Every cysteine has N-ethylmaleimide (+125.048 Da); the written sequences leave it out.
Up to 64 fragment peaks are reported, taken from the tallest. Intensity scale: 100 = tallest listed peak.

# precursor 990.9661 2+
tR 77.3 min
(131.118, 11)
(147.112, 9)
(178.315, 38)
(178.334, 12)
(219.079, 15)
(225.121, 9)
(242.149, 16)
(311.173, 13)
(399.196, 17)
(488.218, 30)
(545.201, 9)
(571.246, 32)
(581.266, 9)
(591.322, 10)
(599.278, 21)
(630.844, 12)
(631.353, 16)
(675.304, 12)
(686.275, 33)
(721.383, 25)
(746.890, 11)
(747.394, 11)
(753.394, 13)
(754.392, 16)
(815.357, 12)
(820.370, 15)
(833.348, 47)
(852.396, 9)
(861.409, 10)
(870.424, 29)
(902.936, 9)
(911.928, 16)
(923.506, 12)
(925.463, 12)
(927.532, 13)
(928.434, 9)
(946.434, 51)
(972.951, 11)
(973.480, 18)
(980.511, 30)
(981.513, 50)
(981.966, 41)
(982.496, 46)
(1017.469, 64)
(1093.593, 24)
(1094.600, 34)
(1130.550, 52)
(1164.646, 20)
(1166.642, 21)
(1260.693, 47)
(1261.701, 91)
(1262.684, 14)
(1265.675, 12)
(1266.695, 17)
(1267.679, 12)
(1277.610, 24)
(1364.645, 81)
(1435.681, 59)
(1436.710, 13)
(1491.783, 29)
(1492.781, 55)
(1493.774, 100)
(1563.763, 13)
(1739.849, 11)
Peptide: GTTGTQASFLALFDGDHDK (0.99)
Modifications: none
Formula: C86H129N23O31
Intensity explained: 37%
Backbone bonds with an ion: 14 of 18
Residues the ladder does not order: G1-T2, G4-T5, G15-D16, H17-D18
What each peak is:
m/z 147.112: y(1)
m/z 399.196: y(3)
m/z 571.246: y(5)
m/z 599.278: b(7)-H2O
m/z 686.275: y(6)
m/z 833.348: y(7)
m/z 852.396: y(16)-H2O++
m/z 861.409: y(16)++
m/z 902.936: y(17)-H2O++
m/z 911.928: y(17)++
m/z 928.434: y(8)-H2O
m/z 946.434: y(8)
m/z 981.966: p-H2O++
m/z 1017.469: y(9)
m/z 1130.550: y(10)
m/z 1277.610: y(11)
m/z 1364.645: y(12)
m/z 1435.681: y(13)
m/z 1563.763: y(14)

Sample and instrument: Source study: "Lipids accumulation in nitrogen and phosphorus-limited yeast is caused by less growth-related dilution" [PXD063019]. The study's record names Yarrowia lipolytica and Rhodotorula toruloides. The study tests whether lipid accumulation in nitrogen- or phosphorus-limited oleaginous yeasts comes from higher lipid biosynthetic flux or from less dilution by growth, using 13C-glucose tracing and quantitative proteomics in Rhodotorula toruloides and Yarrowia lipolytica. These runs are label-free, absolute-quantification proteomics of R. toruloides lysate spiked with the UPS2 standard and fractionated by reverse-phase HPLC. The digest was prepared with trypsin. The method of fragmentation was HCD.